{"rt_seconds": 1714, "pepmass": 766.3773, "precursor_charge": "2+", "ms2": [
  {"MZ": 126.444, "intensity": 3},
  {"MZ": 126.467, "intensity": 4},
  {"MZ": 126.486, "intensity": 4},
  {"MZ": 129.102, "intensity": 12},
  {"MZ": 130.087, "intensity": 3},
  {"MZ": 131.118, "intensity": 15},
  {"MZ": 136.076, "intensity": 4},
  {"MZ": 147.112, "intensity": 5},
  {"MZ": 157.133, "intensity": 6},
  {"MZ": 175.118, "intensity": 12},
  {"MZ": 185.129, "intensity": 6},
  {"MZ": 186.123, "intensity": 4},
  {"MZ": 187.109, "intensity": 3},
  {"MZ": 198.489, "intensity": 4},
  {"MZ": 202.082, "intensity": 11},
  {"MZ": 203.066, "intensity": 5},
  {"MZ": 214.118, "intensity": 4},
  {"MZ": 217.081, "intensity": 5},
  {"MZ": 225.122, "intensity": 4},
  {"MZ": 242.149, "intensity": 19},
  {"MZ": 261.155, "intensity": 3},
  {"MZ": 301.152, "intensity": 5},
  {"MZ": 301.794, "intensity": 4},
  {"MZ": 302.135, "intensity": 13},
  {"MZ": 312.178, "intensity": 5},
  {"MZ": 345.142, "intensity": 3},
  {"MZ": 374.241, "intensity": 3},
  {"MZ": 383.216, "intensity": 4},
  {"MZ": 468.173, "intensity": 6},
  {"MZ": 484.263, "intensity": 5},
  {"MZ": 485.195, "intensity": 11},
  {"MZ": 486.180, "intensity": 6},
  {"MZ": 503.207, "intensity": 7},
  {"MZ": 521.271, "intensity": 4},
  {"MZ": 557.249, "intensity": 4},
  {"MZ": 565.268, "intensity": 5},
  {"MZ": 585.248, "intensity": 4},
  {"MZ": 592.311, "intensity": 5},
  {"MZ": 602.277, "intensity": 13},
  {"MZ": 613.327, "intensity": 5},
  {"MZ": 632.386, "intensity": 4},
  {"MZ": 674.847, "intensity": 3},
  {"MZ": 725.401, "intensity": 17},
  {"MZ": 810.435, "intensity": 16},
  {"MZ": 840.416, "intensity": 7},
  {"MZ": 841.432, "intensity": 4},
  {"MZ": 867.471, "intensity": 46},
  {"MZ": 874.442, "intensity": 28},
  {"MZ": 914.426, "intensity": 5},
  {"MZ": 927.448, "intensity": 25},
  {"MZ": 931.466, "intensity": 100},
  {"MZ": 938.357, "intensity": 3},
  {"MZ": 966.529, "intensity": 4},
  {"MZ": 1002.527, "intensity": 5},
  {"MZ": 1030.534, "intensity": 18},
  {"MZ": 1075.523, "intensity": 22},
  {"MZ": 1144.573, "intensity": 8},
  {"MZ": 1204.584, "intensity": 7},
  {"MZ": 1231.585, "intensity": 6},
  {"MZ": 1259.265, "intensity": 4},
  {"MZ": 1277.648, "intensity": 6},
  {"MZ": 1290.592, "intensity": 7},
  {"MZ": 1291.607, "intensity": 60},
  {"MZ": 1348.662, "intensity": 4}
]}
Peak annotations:
y1 +R	175.118
y2 +H	312.178
y3 +A	383.216
y4 +T	484.263
y6 +LQ	725.401
y7 +D	840.416
y8 +S	927.448
y11 +SEF	1290.592
b2 +LQ	242.149
b2-NH3	225.122
Assignment: LQSEFSDLQTAHR [firm]
Chemical formula: C65H102N20O23; Monoisotopic mass: 1530.7427 Da; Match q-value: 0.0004; Protein: Spindle assembly checkpoint component MAD1 (SMACR_01182, A0A8S8ZX44); Protein positions: 588-600; Protein's organism: Sordaria macrospora; Precursor neutral mass: 1530.740 Da

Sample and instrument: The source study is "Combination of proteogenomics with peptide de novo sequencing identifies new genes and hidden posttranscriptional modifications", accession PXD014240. Source organism: Sordaria macrospora. Experimental condition: strain: R19027 (wild type); genotype: wild type; genome: PRJNA391581; material: mycelium; time: 7 days; medium: BMM liquid medium; method: trypsin digestion, pH 8. enzyme=trypsin.